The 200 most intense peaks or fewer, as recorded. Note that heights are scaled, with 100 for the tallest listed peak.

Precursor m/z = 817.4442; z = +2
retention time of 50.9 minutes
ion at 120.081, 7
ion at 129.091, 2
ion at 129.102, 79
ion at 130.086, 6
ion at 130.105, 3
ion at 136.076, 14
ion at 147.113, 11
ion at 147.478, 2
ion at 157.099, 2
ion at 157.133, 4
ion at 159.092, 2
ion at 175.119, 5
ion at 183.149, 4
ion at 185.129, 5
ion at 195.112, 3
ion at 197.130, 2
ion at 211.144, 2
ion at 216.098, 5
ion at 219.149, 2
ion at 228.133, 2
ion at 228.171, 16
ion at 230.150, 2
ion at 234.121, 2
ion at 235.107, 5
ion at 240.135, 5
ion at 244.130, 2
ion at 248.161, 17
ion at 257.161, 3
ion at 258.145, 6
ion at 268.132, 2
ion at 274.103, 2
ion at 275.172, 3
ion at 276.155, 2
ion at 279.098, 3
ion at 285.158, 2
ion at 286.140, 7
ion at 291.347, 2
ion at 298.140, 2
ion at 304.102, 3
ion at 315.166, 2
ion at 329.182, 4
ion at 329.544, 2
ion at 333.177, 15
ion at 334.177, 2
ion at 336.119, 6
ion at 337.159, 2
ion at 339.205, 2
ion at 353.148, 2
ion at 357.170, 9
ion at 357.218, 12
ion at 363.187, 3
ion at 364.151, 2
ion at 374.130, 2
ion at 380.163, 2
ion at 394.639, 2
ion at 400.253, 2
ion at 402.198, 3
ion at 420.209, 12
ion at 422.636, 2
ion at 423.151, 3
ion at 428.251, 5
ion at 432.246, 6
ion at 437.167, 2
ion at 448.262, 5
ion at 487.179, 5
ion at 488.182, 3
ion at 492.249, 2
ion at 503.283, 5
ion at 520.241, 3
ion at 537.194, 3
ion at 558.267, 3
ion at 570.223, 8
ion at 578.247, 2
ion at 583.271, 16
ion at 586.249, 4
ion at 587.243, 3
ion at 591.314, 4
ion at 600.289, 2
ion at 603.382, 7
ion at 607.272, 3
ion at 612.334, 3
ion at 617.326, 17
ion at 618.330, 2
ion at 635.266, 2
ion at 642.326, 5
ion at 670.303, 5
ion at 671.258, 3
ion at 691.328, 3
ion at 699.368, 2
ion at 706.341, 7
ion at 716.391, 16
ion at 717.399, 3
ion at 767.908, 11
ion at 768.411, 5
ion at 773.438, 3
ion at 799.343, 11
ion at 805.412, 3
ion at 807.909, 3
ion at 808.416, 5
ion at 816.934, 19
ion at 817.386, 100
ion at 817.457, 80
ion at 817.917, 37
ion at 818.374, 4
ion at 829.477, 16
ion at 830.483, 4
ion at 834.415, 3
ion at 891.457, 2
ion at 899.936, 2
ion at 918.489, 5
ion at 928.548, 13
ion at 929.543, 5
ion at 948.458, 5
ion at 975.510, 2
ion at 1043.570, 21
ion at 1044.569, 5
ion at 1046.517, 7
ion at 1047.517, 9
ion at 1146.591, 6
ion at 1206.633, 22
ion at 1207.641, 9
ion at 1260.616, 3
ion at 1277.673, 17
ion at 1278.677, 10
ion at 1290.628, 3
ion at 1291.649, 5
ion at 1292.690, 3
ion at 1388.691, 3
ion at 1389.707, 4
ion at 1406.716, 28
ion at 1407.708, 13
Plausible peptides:
1. VKEAYDVIVNAVGEK, almost certain, 99%
Modified residues: none
Formula: C73H120N18O24
Intensity explained: 44%
Backbone bonds with an ion: 14 of 14
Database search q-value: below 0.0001
Order not fixed by the main ion series: none
Annotated peaks:
147.11 → y1+
276.16 → y2+
333.18 → y3+
432.25 → y4+
503.28 → y5+
617.33 → y6+
716.39 → y7+
829.48 → y8+
928.55 → y9+
1043.57 → y10+
1206.63 → y11+
1277.67 → y12+
1406.72 → y13+
767.91 → y14++
228.17 → b2+
428.25 → b4+
591.31 → b5+
706.34 → b6+
805.41 → b7+
918.49 → b8+
129.10 → y1-H2O+
130.09 → y1-NH3+
258.15 → y2-H2O+
315.17 → y3-H2O+
699.37 → y7-NH3+
211.14 → b2-NH3+
339.21 → b3-H2O+
400.25 → a4+
157.10 → internal VG
228.13 → internal AVG
235.11 → internal AY
268.13 → internal VGE-H2O
279.10 → internal YD
285.16 → internal VNA
286.14 → internal VGE
329.18 → internal KEA
364.15 → internal EAY
492.25 → internal KEAY
136.08 → Imm-Y
130.11 → y1-H2O+ isotope
334.18 → y3+ isotope
618.33 → y6+ isotope
717.40 → y7+ isotope
768.41 → y14++ isotope
830.48 → y8+ isotope
1044.57 → y10+ isotope
1207.64 → y11+ isotope
1278.68 → y12+ isotope
1407.71 → y13+ isotope

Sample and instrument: Sampled organism(s): Maribacter sp. MAR_2009_72. Recorded for this sample: strain: MAR_2009_72 (DSM 29384); material: cells; medium: HaHa_100V with 0.3 g/L casamino acids; treatment: galactose; dose: 2 g/L; time: harvest at OD600 0.25. Cleaved with trypsin. Data were collected with HCD fragmentation on Q Exactive HF.